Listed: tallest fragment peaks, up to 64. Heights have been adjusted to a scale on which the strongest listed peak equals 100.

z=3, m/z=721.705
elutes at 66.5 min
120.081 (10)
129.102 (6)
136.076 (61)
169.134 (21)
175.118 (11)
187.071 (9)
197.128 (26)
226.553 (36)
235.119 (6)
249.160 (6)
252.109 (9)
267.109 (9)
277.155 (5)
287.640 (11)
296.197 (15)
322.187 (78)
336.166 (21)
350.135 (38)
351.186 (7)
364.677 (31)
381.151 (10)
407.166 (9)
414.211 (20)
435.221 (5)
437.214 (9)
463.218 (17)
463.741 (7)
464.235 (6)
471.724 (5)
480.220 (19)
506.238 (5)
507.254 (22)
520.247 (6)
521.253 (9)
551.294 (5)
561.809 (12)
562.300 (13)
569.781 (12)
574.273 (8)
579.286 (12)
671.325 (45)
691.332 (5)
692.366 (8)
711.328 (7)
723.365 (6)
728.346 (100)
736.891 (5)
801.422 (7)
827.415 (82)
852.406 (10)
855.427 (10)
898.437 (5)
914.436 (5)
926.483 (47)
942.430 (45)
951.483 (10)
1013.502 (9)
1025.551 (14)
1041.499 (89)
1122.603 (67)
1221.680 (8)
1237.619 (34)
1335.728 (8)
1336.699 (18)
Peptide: ADYLVEHNVPVVVGPHDFR
Est. probability: 99%
Modified residues: none
Molecular formula: C99H147N27O28
Monoisotopic mass: 2162.0909 Da
Share of listed intensity explained: 86%
Backbone bonds with an ion: 15 of 18
Precursor neutral mass: 2162.093 Da
Specificity: one end was not made by the enzyme
Order not fixed by the main ion series: A1-D2, V5-E6, H7-N8
Annotation: 175.118 [y1] | 322.187 [y2] | 437.214 [y3] | 574.273 [y4] | 287.640 [y4 2+] | 671.325 [y5] | 336.166 [y5 2+] | 728.346 [y6] | 364.677 [y6 2+] | 827.415 [y7] | 414.211 [y7 2+] | 926.483 [y8] | 463.741 [y8 2+] | 1025.551 [y9] | 1122.603 [y10] | 561.809 [y10 2+] | 1221.680 [y11] | 736.891 [y13 2+] | 187.071 [b2] | 350.135 [b3] | 463.218 [b4] | 691.332 [b6] | 942.430 [b8] | 471.724 [b8 2+] | 1041.499 [b9] | 521.253 [b9 2+] | 569.781 [b10 2+] | 1237.619 [b11] | 1336.699 [b12] | 855.427 [b16-NH3 2+] | 435.221 [a4] | 914.436 [a8] | 1013.502 [a9] | 169.134 [VP-CO internal] | 197.128 [VP internal] | 235.119 [PH internal] | 249.160 [YL-CO internal] | 252.109 [HN internal] | 267.109 [EH internal] | 277.155 [YL internal] | 296.197 [VPV internal] | 381.151 [EHN internal] | 407.166 [GPHD internal] | 480.220 [VEHN internal] | 120.081 [imm(F)] | 136.076 [imm(Y)]

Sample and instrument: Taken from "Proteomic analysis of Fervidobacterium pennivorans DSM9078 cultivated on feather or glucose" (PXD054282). Organism of origin: Fervidobacterium pennivorans DSM 9078. Conditions of this sample: strain: DSM 9078; genome: CP003260. Proteins were proteolysed with trypsin. Acquisition was done on Orbitrap Exploris 480.